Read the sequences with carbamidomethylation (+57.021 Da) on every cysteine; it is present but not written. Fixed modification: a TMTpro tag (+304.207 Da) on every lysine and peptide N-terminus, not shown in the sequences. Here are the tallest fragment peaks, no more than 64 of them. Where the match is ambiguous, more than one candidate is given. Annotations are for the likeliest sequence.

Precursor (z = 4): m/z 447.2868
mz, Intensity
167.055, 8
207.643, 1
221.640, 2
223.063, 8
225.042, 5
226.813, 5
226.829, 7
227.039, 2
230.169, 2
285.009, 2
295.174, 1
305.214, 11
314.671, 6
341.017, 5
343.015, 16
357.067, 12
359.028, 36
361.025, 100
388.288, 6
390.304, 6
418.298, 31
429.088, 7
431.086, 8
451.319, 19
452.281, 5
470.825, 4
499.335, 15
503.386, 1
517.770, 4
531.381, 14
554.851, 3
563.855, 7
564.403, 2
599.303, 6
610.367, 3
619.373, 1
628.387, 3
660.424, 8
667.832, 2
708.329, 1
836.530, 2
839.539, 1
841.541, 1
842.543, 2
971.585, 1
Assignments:
ion	m/z
cleaved tag	305.21
a1	390.30
b1	418.30
y1	451.32
y3++	470.83
y4++	499.34
a2	503.39
b2	531.38
y5-H2O++	554.85
y5++	563.86
y6-H2O++	619.37
b3	660.42
Top candidate: IIEEGGKK (99%)
Elemental formula: C62[13C]21H143N13[15N]6O22 | Precursor mass error: -0.0 ppm | Explained intensity: 30% | Bonds covered: 6 of 7 | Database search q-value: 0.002 | Protein's organism: Bdellovibrio bacteriovorus | Observed mass: 1785.118 Da

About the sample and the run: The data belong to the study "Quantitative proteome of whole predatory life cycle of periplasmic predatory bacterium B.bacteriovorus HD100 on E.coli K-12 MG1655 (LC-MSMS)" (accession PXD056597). Taxon: Bdellovibrio bacteriovorus HD100. The sample: strain: HD100 and K-12 MG1655; material: cell pellet; genotype: wild type; medium: Ca/HEPES buffer. The peptides result from digestion with trypsin. Data acquired on Orbitrap Fusion Lumos.